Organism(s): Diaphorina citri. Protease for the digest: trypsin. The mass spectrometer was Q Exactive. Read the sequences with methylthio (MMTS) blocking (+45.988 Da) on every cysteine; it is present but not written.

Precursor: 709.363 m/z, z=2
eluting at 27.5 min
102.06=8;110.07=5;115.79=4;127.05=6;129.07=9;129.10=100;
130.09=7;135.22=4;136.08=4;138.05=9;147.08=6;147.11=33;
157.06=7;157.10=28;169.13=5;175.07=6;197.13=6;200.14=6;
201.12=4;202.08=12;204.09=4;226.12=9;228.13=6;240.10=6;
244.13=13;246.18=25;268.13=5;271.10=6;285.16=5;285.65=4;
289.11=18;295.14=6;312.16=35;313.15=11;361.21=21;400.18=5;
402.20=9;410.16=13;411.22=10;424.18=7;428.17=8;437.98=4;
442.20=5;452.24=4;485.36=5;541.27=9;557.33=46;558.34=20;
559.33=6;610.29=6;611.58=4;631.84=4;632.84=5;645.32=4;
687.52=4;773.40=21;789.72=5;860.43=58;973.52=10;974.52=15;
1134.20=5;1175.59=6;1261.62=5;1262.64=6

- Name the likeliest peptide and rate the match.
  1. GVSSNLSSEPVDVK (secure, 99%)

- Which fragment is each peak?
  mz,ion
102.06,imm(E)
129.10,a(2)
130.09,y(1)-NH3
147.08,internal-SS-CO
147.11,y(1)
157.06,internal-SS-H2O
157.10,b(2)
169.13,internal-PV-CO
175.07,internal-SS
197.13,internal-PV
200.14,internal-NL-CO
201.12,internal-LS
202.08,internal-SN
226.12,b(3)-H2O
228.13,internal-NL
244.13,b(3)
246.18,y(2)
271.10,internal-SSN-H2O
289.11,internal-SSN
312.16,internal-PVD
313.15,b(4)-H2O
361.21,y(3)
402.20,internal-SSNL
411.22,internal-PVDV
428.17,b(5)-NH3
541.27,b(6)-NH3
557.33,y(5)
645.32,b(7)
773.40,y(7)
860.43,y(8)
973.52,y(9)
1261.62,y(12)

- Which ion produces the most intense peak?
  The peak at m/z 129.10 comes from a(2), that is, the first 2 residues (GV), charge 1+, minus CO.

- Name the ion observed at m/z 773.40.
  m/z 773.40, ion y(7), the last 7 residues (SEPVDVK), charge 1+.

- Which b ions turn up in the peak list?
  b2, b3 and b7.

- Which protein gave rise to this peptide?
  NADH-ubiquinone oxidoreductase 75 kDa subunit, mitochondrial (LOC103507325, A0A3Q0ITM9), residues 418 to 431.